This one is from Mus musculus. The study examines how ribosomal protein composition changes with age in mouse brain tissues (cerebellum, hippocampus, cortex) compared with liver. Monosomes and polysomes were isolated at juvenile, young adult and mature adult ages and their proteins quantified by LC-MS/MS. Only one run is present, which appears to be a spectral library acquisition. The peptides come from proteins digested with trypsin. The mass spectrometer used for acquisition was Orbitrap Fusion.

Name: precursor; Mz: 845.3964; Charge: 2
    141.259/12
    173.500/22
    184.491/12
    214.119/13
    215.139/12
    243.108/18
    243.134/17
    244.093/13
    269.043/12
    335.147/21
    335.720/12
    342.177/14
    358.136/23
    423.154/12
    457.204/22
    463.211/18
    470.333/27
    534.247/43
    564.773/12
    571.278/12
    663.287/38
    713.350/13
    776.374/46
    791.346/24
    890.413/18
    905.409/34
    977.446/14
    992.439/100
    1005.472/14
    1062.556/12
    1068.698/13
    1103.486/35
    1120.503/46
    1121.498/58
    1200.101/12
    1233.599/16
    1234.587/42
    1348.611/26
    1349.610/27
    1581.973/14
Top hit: VNQDLQSELEAQC(+57.02)R
Match confidence: 99%
Molecular formula: C67H112N22O27S
Calculated mass: 1688.7788 Da
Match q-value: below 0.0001
Order not fixed by the main ion series: V1-N2, C13-R14
Peaks accounted for: 335.147 = y2, 463.211 = y3, 534.247 = y4, 663.287 = y5, 776.374 = y6, 905.409 = y7, 992.439 = y8, 1120.503 = y9, 1233.599 = y10, 1348.611 = y11, 214.119 = b2, 342.177 = b3, 457.204 = b4, 1103.486 = y9-NH3, 215.139 = internal-EL-CO, 243.108 = internal-NQ, 243.134 = internal-EL, 244.093 = internal-QD, 358.136 = internal-NQD, 1121.498 = y9 M+1, 1349.610 = y11 M+1